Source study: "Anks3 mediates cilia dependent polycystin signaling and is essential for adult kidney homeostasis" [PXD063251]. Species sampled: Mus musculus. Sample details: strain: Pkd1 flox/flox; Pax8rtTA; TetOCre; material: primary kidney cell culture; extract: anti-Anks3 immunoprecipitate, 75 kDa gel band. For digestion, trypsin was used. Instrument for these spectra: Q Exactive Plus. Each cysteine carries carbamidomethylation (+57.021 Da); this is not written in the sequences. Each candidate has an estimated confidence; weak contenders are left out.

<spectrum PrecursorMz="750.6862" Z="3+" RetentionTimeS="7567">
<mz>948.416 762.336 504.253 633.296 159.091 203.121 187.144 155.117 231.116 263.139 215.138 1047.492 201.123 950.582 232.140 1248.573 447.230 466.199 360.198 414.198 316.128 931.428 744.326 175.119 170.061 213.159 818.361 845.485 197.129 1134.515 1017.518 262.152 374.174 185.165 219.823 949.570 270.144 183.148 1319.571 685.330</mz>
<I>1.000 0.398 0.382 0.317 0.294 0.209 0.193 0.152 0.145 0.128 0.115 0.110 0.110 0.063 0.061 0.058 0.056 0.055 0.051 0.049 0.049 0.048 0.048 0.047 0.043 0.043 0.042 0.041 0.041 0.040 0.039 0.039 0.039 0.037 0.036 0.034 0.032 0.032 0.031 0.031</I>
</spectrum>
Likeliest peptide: VMSSIGNELANSVWEEGSQGR
Conf.: 99%
Competing matches: none in contention
Error: -0.7 ppm | Backbone bonds with an ion: 11 of 20 | Protein match: Arf-GAP with GTPase, ANK repeat and PH domain-containing protein 1 (Agap1, Q8BXK8) | Position in protein: 676-696 | Neutral mass: 2249.037 Da
Assigned peaks: 159.091 (imm(W)); 175.119 (y1+); 201.123 (SI internal); 203.121 (a2+); 231.116 (b2+); 232.140 (y2+); 316.128 (WE internal); 360.198 (y3+); 414.198 (IGNE internal); 447.230 (y4+); 466.199 (y8-NH3++); 504.253 (y5+); 633.296 (y6+); 744.326 (y7-H2O+); 762.336 (y7+); 948.416 (y8+); 1047.492 (y9+); 1134.515 (y10+)